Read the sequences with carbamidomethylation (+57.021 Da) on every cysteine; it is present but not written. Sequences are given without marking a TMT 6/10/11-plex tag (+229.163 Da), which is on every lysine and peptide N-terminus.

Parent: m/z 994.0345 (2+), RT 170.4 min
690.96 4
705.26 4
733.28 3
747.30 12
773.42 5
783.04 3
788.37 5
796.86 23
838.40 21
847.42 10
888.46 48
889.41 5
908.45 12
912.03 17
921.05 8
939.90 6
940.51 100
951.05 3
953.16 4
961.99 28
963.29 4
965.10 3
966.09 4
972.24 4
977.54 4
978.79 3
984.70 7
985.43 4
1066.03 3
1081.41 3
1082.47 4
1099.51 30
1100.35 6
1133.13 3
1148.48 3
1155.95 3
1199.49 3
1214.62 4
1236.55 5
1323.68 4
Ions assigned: 733.28 [y7-H2O] | 747.30 [b12++] | 773.42 [b5] | 796.86 [b13++] | 838.40 [b14-H2O++] | 847.42 [b14++] | 888.46 [y8 or b6] | 912.03 [b15-H2O++] | 921.05 [b15++] | 1099.51 [y10 or b8] | 1214.62 [y11] | 1236.55 [b9] | 1323.68 [b10]
Shortlist: {"IMSLVDPNHSGLVTFQ": 0.99}
Modifications: only the fixed ones
Calculated monoisotopic mass: 1986.0447 Da
Precursor error: +4.9 ppm
Share of listed intensity explained: 45%
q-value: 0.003
Residues whose order the peaks leave open: I1-V5, D6-H9, G11-L12

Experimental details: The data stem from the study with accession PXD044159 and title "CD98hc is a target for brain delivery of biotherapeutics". Taxon: Homo sapiens. Peptides were produced with trypsin as the protease. How were the spectra acquired? On Orbitrap Fusion, using CID. Fragments were measured at unit resolution, so match them within 0.5 m/z.